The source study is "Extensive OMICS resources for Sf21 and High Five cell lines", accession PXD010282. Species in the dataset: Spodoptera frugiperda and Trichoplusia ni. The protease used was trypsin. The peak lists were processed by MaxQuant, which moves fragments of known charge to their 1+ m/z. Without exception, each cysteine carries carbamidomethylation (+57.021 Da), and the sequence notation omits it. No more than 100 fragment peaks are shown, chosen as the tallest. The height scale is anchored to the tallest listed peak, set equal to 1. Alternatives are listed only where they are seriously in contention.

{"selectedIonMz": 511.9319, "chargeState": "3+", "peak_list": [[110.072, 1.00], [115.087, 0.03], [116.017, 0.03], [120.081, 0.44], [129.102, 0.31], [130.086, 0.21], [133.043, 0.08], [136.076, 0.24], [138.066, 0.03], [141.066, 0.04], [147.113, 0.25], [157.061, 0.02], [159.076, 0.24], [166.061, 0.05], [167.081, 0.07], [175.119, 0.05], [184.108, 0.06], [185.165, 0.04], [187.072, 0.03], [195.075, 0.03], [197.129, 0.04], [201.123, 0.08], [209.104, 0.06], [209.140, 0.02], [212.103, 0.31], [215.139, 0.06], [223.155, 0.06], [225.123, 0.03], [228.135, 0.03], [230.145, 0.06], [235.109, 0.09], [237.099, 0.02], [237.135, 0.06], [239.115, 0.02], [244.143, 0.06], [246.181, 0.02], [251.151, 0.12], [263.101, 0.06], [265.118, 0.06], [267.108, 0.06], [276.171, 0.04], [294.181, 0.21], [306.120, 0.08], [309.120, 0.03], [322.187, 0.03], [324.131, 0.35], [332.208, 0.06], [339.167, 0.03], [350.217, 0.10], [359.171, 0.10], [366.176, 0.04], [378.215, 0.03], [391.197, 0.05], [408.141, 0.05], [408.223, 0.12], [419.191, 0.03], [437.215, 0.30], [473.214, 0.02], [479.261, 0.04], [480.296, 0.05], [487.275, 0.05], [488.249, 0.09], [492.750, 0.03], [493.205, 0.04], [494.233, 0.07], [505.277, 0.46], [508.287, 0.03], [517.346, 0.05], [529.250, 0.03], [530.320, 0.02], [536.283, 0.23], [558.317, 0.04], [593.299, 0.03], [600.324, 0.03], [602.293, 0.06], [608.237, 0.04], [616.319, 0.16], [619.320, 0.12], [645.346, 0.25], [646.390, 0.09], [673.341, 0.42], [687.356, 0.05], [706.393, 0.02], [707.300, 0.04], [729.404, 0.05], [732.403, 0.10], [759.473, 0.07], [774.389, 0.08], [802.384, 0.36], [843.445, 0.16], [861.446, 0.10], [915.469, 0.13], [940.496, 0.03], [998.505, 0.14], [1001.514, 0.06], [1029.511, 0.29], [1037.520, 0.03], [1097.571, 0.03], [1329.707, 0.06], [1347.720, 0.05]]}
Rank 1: DAHLVHELNPNFK, almost certain, 99%
PTMs: none; Chemical formula: C69H104N20O20; Monoisotopic mass: 1532.7736 Da; Precursor error: +0.2 ppm; Intensity explained: 75%; Cleavages seen: 11 of 12; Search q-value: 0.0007; Taxon: Spodoptera frugiperda; Observed mass: 1532.774 Da
Peaks accounted for:
H immonium	110.072
F immonium	120.081
y1-H2O	129.102
y1-NH3	130.086
y1	147.113
a2	159.076
NP-CO internal	184.108
b2	187.072
AH internal	209.104
VH-CO internal	209.140
NP internal	212.103
HL-CO internal	223.155
LN internal	228.135
VH internal	237.135
HE-CO internal	239.115
HL internal	251.151
HE internal	267.108
y2-H2O	276.171
y2	294.181
b3-H2O	306.120
AHL internal	322.187
b3	324.131
HLV internal	350.217
PNF internal	359.171
VHE internal	366.176
y3-NH3	391.197
y3	408.223
b4	437.215
NPNF internal	473.214
LVHE internal	479.261
HLVH internal	487.275
y4-NH3	488.249
HELN internal	494.233
y4	505.277
a5	508.287
b5	536.283
y5-NH3	602.293
y5	619.320
a6	645.346
b6	673.341
y6	732.403
a7	774.389
b7	802.384
y7	861.446
b8	915.469
y8	998.505
a9	1001.514
b9	1029.511
y9	1097.571
y11-H2O	1329.707
y11	1347.720